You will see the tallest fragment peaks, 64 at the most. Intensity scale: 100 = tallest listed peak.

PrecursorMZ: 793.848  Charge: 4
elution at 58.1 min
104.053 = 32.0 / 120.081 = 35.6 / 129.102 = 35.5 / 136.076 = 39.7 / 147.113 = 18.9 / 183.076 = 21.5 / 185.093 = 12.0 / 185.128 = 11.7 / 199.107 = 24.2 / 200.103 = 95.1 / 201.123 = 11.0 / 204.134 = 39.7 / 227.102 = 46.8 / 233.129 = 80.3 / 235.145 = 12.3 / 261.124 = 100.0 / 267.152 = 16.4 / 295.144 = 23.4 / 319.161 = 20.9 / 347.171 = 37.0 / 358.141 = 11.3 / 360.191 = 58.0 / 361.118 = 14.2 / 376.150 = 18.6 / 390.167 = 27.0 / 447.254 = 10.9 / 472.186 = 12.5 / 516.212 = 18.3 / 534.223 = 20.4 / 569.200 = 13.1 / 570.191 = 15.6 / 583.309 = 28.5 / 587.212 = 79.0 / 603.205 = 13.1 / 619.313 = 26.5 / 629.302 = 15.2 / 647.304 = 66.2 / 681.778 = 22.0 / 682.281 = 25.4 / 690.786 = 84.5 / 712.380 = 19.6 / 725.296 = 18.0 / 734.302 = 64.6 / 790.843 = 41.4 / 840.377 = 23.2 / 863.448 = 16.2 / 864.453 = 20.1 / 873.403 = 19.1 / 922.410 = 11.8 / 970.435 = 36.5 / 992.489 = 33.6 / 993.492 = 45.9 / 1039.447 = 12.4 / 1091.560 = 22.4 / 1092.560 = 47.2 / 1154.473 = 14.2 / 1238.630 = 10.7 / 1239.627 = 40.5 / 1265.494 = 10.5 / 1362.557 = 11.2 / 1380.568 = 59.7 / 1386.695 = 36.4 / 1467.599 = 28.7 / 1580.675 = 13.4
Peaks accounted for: 147.113 y1; 204.134 y2; 319.161 y3; 447.254 y4; 712.380 y6; 1039.447 y9; 1154.473 y10; 1380.568 y12; 690.786 y12^2+; 1467.599 y13; 734.302 y13^2+; 1580.675 y14; 790.843 y14^2+; 840.377 y15^2+; 970.435 y17^2+; 261.124 b2; 390.167 b3; 534.223 b5; 647.304 b6; 873.403 b8; 129.102 y1-18; 1265.494 y11-18; 1362.557 y12-18; 681.778 y12-18^2+; 682.281 y12-17^2+; 725.296 y13-18^2+; 516.212 b5-18; 583.309 b6-64; 629.302 b6-18; 233.129 a2; 619.313 a6; 185.093 internal-SP; 199.107 internal-PE-28; 201.123 internal-LS; 227.102 internal-PE; 358.141 internal-PEM; 360.191 internal-PYV; 361.118 internal-MND; 376.150 internal-DPY; 472.186 internal-PEMN; 587.212 internal-PEMND; 104.053 imm. M; 136.076 imm. Y
Best match: M[+15.9949]LESGLPEMNDPYVLSPEDDD[-18.0106]DHQKDGK - long shot / M[+15.9949]LESGLPEMNDPYVLSPEDDDD[-18.0106]HQKDGK - long shot / M[+15.9949]LESGLPEMNDPYVLSPEDD[-18.0106]DDHQKDGK - long shot
Species: Homo sapiens; Precursor neutral mass: 3171.363 Da

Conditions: Origin (species): Homo sapiens. Sample conditions: extract: RIME chromatin immunoprecipitation. The protease here was trypsin. MS/MS on Q Exactive, fragmentation by HCD.